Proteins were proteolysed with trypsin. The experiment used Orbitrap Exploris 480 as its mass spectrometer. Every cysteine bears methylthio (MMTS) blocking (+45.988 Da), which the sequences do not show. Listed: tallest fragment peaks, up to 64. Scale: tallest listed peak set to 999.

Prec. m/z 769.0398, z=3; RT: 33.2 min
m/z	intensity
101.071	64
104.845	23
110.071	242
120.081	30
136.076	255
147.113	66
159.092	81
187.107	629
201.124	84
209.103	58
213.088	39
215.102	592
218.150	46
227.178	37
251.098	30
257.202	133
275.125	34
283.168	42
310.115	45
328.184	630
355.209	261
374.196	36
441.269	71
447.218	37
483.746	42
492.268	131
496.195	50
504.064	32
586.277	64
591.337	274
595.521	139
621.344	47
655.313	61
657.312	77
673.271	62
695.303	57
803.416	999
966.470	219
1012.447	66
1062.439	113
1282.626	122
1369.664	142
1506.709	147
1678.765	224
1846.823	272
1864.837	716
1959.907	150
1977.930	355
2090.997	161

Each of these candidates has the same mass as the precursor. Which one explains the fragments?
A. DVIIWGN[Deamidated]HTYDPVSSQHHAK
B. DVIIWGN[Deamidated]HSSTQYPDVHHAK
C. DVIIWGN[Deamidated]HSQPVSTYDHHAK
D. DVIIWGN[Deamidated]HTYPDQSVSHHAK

DVIIWGN[Deamidated]HSSTQYPDVHHAK, choice B. Matched b and y ion counts: 13 for A, 18 for B, 14 for C and 13 for D.

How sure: strong
Interpreted peaks: 101.071 [imm Q], 110.071 [imm H], 136.076 [imm Y], 147.113 [y1], 159.092 [imm W], 187.107 [a2], 201.124 [y2-NH3], 209.103 [int. HA], 213.088 [int. PD], 215.102 [b2], 218.150 [y2], 227.178 [int. II], 275.125 [int. HH], 310.115 [int. GN[Deamidated]H], 328.184 [b3], 355.209 [y3], 374.196 [int. VHH], 441.269 [b4], 483.746 [y8++], 492.268 [y4], 496.195 [int. WGN[Deamidated]H], 586.277 [int. PDVHH], 591.337 [y5], 657.312 [int. PDVHHA], 803.416 [y7], 966.470 [y8], 1282.626 [y11], 1369.664 [y12], 1506.709 [y13], 1678.765 [y15], 1846.823 [y16-H2O], 1864.837 [y16], 1959.907 [y17-H2O], 1977.930 [y17], 2090.997 [y18]